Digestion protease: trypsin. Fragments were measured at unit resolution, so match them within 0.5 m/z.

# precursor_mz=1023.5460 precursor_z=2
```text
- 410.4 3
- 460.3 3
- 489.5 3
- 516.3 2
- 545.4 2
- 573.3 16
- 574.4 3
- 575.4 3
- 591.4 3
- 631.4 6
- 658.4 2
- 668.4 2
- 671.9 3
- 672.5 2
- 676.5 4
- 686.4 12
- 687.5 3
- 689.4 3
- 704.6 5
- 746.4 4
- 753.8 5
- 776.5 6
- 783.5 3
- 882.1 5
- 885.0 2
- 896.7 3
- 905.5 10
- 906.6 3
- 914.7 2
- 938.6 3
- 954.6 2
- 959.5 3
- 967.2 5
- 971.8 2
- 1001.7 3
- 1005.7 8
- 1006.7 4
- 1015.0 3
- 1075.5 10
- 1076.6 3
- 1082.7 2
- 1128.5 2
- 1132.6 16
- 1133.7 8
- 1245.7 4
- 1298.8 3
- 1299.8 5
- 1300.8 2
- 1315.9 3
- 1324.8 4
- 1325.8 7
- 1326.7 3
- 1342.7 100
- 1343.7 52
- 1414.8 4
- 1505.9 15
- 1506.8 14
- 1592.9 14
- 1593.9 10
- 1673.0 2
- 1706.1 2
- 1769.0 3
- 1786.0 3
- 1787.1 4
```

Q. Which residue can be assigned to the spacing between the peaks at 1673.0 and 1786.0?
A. Subtraction gives 113.0, which matches the residue mass of leucine or isoleucine (L/I) (113.1).

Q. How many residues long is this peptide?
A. It contains 20 residues.

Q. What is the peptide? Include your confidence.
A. IGLGLSYPLGGIESNSNINK
Confidence: high, 99%

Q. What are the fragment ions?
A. y5 (575.4); y13^2 (671.9); a7 (676.5); b7-H2O (686.4); y6 (689.4); b7 (704.6); y7 (776.5); b8-H2O (783.5); y17^2 (882.1); b9-H2O (896.7); y8 (905.5); y8 13C (906.6); b9 (914.7); y18^2 (938.6); y19^2 (967.2); b10 (971.8); y10 (1075.5); y10 13C (1076.6); y11 (1132.6); y11 13C (1133.7); y12 (1245.7); y13-H2O (1324.8); y13-NH3 (1325.8); y13-NH3 13C (1326.7); y13 (1342.7); y13 13C (1343.7); y14 (1505.9); y14 13C (1506.8); y15 (1592.9); y15 13C (1593.9); b17 (1673.0); y16 (1706.1); b18-NH3 (1769.0); b18 (1786.0); b18 13C (1787.1)

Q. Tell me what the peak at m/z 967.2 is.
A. mz=967.2; ion=y19^2; description=the last 19 residues (GLGLSYPLGGIESNSNINK), charge 2+